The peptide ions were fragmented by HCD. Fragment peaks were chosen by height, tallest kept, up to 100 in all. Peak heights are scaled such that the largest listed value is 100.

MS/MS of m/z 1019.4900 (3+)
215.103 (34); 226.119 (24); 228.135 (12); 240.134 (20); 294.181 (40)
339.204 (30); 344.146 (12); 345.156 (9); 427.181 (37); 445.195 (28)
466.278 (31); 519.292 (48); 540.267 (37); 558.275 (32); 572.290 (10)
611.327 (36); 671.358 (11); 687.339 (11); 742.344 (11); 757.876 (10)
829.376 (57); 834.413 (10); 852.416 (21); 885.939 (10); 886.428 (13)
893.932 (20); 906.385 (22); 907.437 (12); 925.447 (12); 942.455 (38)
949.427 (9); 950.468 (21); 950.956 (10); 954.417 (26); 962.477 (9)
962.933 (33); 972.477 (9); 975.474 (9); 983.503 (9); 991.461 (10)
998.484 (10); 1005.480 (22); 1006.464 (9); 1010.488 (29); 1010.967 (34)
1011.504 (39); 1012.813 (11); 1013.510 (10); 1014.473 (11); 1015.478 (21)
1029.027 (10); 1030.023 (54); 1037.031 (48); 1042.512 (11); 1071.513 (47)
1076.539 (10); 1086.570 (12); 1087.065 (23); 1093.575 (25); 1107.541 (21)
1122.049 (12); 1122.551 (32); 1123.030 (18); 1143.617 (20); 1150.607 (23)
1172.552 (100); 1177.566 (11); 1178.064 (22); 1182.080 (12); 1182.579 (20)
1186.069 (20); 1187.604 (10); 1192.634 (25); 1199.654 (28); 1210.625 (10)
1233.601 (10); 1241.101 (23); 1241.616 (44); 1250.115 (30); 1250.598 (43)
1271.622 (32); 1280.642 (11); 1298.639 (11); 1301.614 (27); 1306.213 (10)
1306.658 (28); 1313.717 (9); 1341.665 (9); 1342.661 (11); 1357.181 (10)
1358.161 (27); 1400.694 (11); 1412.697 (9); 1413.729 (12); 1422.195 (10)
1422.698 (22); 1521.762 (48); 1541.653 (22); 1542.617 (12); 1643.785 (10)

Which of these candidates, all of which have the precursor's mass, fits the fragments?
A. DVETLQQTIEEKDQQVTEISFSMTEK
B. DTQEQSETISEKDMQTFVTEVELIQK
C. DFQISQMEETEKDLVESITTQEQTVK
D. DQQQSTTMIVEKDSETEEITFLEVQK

Choice A, DVETLQQTIEEKDQQVTEISFSMTEK. b and y ions matched: 17 for A, 0 for B, 1 for C and 1 for D.

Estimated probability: 0.99
Interpreted peaks:
b2 215.103
b3 344.146
b4-H2O 427.181
b4 445.195
b5-H2O 540.267
b5 558.275
y6 742.344
y7 829.376
y15++ 885.939
y8-NH3 925.447
y8 942.455
y16++ 950.468
y17-NH3++ 1006.464
b9-NH3 1011.504
y9 1071.513
y19++ 1122.049
y19++ 13C 1122.551
y10 1172.552
y20-NH3++ 1177.566
y20-NH3++ 13C 1178.064
y20++ 1186.069
y21-H2O++ 1241.101
y21++ 1250.115
y11 1271.622
y22++ 1306.658
y23++ 1357.181
y24-H2O++ 1412.697